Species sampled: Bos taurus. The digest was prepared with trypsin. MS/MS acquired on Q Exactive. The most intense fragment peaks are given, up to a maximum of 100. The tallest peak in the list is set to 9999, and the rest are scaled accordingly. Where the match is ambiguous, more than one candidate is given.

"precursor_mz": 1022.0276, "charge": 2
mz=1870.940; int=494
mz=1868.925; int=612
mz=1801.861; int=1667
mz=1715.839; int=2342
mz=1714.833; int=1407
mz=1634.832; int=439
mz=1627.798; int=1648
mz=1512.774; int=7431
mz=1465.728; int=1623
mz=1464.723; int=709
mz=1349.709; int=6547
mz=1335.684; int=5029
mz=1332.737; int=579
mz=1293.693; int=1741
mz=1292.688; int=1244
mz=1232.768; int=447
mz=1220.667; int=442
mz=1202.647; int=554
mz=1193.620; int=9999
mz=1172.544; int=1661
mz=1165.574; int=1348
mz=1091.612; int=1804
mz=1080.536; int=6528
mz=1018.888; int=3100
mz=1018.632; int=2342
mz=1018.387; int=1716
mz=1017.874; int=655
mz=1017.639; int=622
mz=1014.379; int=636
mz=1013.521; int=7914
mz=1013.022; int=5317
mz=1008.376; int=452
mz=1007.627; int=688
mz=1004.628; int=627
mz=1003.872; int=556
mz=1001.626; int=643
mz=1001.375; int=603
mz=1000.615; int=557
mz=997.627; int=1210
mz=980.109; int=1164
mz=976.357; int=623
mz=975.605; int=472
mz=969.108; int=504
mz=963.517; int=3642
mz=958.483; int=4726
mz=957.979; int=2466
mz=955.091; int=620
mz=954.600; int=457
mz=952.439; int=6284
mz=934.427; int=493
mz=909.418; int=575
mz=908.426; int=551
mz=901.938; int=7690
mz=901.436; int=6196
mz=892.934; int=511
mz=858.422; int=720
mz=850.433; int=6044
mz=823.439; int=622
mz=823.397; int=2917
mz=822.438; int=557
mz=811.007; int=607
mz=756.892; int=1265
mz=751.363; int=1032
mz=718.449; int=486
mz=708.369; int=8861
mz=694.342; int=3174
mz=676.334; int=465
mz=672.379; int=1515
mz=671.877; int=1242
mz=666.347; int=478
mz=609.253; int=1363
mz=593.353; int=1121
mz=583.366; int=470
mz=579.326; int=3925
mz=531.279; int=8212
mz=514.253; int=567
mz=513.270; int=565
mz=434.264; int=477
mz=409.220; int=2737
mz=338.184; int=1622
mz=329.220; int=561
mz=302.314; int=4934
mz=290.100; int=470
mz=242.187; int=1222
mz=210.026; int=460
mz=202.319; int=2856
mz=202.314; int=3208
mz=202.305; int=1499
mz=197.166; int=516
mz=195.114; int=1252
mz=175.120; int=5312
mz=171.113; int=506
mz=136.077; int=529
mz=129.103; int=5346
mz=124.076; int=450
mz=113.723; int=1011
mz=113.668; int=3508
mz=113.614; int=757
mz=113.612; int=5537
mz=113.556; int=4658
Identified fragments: 136.077 (imm Y), 171.113 (internal GI), 175.120 (y1), 242.187 (b2), 290.100 (internal SSD), 329.220 (b3), 338.184 (y2), 409.220 (y3), 513.270 (b5-H2O), 514.253 (b5-NH3), 531.279 (b5), 579.326 (y5), 666.347 (y12-H2O²⁺), 676.334 (b6-H2O), 694.342 (b6), 708.369 (y6), 751.363 (b7), 756.892 (y13²⁺), 822.438 (a8), 823.397 (y7), 850.433 (b8), 901.436 (y16²⁺), 901.938 (y16²⁺ isotope), 934.427 (y8-H2O), 952.439 (y8), 957.979 (y17²⁺), 958.483 (y17²⁺ isotope), 963.517 (b9), 1013.022 (parent-H2O²⁺), 1013.521 (parent-NH3²⁺), 1080.536 (y9), 1091.612 (b10), 1193.620 (y10), 1202.647 (b11-H2O), 1220.667 (b11), 1292.688 (y11), 1293.693 (y11 isotope), 1335.684 (b12), 1349.709 (y12), 1464.723 (b13), 1512.774 (y13), 1627.798 (y14), 1634.832 (b15), 1714.833 (y15), 1715.839 (y15 isotope), 1801.861 (y16), 1868.925 (b17)
Proposed peptides:
#1 KLSSDYGVLKEDEGIAYR, 0.99
Formula: C90H143N23O31 | Stretches of unproven order: G14-I15